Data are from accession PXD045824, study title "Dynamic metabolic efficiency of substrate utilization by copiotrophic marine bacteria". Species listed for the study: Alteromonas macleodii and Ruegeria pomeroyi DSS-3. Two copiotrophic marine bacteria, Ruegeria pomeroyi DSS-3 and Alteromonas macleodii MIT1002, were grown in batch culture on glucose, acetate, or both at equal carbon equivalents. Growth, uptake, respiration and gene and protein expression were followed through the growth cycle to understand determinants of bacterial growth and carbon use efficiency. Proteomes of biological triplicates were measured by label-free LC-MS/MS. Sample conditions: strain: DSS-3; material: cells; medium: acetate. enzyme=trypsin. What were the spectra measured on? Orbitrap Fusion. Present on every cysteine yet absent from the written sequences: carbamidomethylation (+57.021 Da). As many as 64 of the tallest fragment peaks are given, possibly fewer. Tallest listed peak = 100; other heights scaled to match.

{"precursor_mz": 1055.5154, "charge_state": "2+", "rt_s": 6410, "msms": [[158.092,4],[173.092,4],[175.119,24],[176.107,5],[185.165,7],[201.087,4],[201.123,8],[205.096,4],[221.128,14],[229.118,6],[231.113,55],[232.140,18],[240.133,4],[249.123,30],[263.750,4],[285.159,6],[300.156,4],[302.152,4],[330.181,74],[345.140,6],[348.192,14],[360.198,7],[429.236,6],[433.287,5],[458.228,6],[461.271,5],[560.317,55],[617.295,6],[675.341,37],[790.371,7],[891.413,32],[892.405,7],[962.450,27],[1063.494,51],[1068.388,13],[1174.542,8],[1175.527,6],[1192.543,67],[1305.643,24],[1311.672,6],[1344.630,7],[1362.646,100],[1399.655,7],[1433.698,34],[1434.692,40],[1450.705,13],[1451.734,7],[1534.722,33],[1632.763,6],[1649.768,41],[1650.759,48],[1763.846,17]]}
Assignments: y1 +R (175.12) | y2 +G (232.14) | y3 +Q (360.20) | y5 +SL (560.32) | y6 +D (675.34) | y7 +D (790.37) | y8 +T (891.41) | y9 +A (962.45) | y10 +T (1063.49) | y11 +E (1192.54) | y12 +L (1305.64) | y13 +G (1362.65) | y14 +A (1433.70) | y15 +T (1534.72) | y16 +D (1649.77) | b2 +FT (249.12) | b3 +V (348.19) | b4 +I (461.27) | y1-NH3 (158.09) | y11-H2O (1174.54) | y11-NH3 (1175.53) | y13-H2O (1344.63) | b2-H2O (231.11) | b3-H2O (330.18) | a2 (221.13) | TA internal (173.09) | TV internal (201.12) | ID internal (229.12) | GLE internal (300.16) | DTAG internal (345.14) | TVID internal (429.24) | y14+i (1434.69) | y16+i (1650.76)
Match: FTVIDTAGLETATDDSLQGR
Confidence: 0.99
Next best: none
Mods: none
Molecular formula: C89H144N24O35
Precursor mass error: -3.0 ppm
Observed mass: 2109.016 Da
Order not fixed by the main ion series: F1-T2, S16-L17